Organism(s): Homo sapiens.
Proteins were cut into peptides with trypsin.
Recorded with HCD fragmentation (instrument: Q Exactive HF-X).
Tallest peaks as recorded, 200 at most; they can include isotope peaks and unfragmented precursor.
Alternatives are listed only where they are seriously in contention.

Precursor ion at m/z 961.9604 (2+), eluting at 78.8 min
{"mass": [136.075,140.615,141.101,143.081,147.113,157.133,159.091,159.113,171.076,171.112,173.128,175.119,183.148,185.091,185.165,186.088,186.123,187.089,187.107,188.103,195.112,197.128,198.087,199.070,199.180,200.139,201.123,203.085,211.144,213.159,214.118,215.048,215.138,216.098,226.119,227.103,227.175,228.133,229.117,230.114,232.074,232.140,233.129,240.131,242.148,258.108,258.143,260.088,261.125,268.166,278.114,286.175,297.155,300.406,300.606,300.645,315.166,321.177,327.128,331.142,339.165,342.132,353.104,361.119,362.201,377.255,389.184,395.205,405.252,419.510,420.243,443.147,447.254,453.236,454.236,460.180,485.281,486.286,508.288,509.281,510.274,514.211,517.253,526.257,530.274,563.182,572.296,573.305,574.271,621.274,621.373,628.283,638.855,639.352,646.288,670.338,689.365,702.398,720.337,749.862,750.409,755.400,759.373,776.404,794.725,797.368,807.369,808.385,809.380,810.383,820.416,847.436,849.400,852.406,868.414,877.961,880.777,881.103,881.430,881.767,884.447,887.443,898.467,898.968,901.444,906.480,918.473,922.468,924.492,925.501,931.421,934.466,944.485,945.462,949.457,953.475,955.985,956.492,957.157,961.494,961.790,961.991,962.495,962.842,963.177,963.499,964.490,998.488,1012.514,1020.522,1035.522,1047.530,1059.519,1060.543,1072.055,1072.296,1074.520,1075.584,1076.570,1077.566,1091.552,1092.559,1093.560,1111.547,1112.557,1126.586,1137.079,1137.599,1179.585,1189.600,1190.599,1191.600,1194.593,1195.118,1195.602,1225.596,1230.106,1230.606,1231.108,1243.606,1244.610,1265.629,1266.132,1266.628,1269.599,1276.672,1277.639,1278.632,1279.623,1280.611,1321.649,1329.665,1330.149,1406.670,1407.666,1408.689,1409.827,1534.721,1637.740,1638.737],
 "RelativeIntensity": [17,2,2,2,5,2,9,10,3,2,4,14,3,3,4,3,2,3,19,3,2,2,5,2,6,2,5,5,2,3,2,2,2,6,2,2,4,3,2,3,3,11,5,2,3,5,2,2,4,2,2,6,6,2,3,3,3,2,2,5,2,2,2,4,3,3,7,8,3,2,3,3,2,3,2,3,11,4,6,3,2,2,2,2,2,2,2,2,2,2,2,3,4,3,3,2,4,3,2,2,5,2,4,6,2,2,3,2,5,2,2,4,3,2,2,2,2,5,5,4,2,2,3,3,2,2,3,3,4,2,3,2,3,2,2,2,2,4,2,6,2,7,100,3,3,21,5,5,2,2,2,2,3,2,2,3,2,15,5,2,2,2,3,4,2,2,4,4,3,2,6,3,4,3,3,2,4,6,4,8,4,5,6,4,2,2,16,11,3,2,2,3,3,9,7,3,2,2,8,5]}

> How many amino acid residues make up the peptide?
Residues: 17.

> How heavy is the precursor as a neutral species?
The neutral mass is 1921.906 Da, from (m/z − 1.00728) × 2.

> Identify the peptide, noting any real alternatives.
SVVCQESDLPDELLYGR
Reliability: 0.99
Runners-up: -

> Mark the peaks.
175.119 (y(1)), 232.140 (y(2)), 395.205 (y(3)), 508.288 (y(4)), 621.373 (y(5)), 750.409 (y(6)), 1075.584 (y(9)), 1190.599 (y(10)), 1277.639 (y(11)), 1406.670 (y(12)), 1534.721 (y(13)), 1637.740 (y(14)), 187.107 (b(2)), 286.175 (b(3)), 389.184 (b(4)), 646.288 (b(6)), 847.436 (y(7)-H2O), 944.485 (y(8)-H2O), 945.462 (y(8)-NH3), 759.373 (y(13)-NH3++), 268.166 (b(3)-H2O), 628.283 (b(6)-H2O), 159.113 (a(2)), 331.142 (internal VCQ), 361.119 (internal CQE), 136.075 (immonium Y), 1191.600 (y(10) isotope), 1278.632 (y(11) isotope), 1407.666 (y(12) isotope), 1638.737 (y(14) isotope)

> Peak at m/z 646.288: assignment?
The ion at m/z 646.288 is b(6), corresponding to the first 6 residues (SVVCQE), charge 1+.

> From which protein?
LanC-like protein 2 (LANCL2, Q9NS86), residues 184 to 200.